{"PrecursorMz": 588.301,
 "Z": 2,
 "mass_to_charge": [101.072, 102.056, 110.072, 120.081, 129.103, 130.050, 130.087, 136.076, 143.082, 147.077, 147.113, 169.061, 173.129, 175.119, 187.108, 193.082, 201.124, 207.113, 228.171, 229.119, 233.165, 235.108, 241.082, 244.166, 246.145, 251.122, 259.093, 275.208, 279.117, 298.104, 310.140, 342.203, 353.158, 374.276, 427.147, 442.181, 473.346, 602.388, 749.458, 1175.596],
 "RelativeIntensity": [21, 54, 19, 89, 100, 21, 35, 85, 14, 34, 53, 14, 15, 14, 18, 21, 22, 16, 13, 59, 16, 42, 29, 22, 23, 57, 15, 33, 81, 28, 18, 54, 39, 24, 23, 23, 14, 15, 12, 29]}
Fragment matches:
101.072 → immonium Q
102.056 → immonium E
120.081 → immonium F
129.103 → y1-H2O
130.087 → y1-NH3
147.113 → y1
169.061 → b2
275.208 → y2
298.104 → b3
374.276 → y3
427.147 → b4
473.346 → y4
602.388 → y5
749.458 → y6
1175.596 → prec
Peptide call: [-17.0265]-QGEEFEVVKK
ID confidence: confident
Mods: cyclisation to pyroglutamate on the N-terminus; Elemental formula: C53H82N12O18; Calculated mass: 1174.5870 Da; Source protein: RNA exonuclease 4 (Rexo4, Q6PAQ4); Residues: 313-322; Protein's organism: Mus musculus

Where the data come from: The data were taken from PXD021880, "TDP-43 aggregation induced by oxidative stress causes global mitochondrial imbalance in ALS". Biological source: Mus musculus. The sample was digested using trypsin. Data acquired on Q Exactive HF. The software merged each recognised isotope cluster into one peak at charge 1.